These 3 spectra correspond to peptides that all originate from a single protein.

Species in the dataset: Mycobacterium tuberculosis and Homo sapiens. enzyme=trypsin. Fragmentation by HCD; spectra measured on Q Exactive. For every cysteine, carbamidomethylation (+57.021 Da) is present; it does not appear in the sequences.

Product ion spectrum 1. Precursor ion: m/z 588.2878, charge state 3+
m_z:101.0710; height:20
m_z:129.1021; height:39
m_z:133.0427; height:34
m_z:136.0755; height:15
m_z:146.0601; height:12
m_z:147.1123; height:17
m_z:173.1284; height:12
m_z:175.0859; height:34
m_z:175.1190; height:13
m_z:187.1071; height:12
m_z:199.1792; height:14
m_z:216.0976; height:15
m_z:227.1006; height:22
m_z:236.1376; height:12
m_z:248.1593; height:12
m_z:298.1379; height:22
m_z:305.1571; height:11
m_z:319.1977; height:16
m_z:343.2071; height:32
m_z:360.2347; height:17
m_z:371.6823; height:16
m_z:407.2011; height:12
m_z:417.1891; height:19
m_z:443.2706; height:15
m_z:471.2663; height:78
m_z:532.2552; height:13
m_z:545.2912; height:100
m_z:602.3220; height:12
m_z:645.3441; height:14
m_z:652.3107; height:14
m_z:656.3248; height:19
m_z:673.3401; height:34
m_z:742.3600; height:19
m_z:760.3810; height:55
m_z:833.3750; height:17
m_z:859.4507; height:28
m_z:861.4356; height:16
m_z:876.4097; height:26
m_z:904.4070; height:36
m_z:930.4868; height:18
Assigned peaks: y1 (147.1123) | y2 (248.1593) | y3 (319.1977) | y5 (545.2912) | y7 (760.3810) | y8 (859.4507) | y9 (930.4868) | b3 (343.2071) | b4 (471.2663) | b4 2+ (236.1376) | b5 (673.3401) | b6 (833.3750) | b6 2+ (417.1891) | b7 (904.4070) | y1-H2O (129.1021) | a4 (443.2706) | a5 (645.3441) | a7 (876.4097) | SV internal (187.1071) | SQ internal (216.0976) | PE internal (227.1006) | PEA internal (298.1379) | imm(Q) (101.0710) | imm(C(cam)) (133.0427)
ID: RSVQW[Oxidation]CAVSQPEATK (confidence 0.90)

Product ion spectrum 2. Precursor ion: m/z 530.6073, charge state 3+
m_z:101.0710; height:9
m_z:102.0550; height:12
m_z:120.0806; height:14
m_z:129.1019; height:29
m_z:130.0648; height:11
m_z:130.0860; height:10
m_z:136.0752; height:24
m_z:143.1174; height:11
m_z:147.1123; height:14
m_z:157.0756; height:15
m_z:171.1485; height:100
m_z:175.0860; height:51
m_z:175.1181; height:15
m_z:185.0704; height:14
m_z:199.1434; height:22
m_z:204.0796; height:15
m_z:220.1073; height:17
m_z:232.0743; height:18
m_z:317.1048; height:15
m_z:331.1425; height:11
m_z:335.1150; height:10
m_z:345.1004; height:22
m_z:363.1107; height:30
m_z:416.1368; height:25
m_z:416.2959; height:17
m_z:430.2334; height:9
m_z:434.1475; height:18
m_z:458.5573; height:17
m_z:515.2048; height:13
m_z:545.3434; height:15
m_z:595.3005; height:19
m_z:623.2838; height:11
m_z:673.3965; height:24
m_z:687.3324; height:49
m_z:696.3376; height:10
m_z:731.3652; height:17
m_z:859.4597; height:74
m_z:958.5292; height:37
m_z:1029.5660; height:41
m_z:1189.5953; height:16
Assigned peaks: y1 (147.1123) | y3 (416.2959) | y4 (545.3434) | y5 (673.3965) | y7 (859.4597) | y7 2+ (430.2334) | y8 (958.5292) | y9 (1029.5660) | y10 (1189.5953) | y10 2+ (595.3005) | y11 2+ (696.3376) | b2 (199.1434) | y1-H2O (129.1019) | y1-NH3 (130.0860) | y11-H2O 2+ (687.3324) | a2 (171.1485) | CA-CO internal (204.0796) | CA internal (232.0743) | CAV internal (331.1425) | W[Oxidation]C-CO internal (335.1150) | W[Oxidation]C internal (363.1107) | W[Oxidation]CA internal (434.1475) | imm(Q) (101.0710) | imm(E) (102.0550)
ID: VVW[Oxidation]CAVGEQELRK (confidence 0.90)

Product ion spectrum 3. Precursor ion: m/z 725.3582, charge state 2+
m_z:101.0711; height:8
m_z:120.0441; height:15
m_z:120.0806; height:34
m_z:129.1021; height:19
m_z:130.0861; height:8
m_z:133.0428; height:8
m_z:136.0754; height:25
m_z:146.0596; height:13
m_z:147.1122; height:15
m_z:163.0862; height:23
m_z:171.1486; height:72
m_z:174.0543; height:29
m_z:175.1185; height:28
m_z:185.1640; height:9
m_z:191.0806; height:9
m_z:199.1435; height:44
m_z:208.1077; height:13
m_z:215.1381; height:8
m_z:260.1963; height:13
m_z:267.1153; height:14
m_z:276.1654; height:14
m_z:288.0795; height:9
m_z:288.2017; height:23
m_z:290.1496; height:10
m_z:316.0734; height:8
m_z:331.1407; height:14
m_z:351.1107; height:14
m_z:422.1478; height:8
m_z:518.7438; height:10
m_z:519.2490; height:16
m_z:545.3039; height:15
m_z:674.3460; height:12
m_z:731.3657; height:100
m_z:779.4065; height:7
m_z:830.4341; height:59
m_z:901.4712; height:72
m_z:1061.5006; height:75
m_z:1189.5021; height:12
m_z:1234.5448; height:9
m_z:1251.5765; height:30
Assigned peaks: y1 (175.1185) | y2 (288.2017) | y4 (545.3039) | y5 (674.3460) | y6 (731.3657) | y7 (830.4341) | y8 (901.4712) | y9 (1061.5006) | y10 (1251.5765) | b2 (199.1435) | y10-NH3 (1234.5448) | a2 (171.1486) | VW[Trp->Kynurenin] internal (290.1496) | CAV internal (331.1407) | W[Trp->Kynurenin]C internal (351.1107) | W[Trp->Kynurenin]CA internal (422.1478) | imm(Q) (101.0711) | imm(C(cam)) (133.0428)
ID: VVW[Trp->Kynurenin]CAVGEQELR (confidence 0.90)

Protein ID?
Lactotransferrin (LTF, P02788, Homo sapiens).

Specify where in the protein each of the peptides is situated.
RSVQWCAVSQPEATK (23-37), VVWCAVGEQELR (364-375), VVWCAVGEQELRK (364-376).

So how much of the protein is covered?
The peptides cover 28 of the 710 residues, i.e. 4%.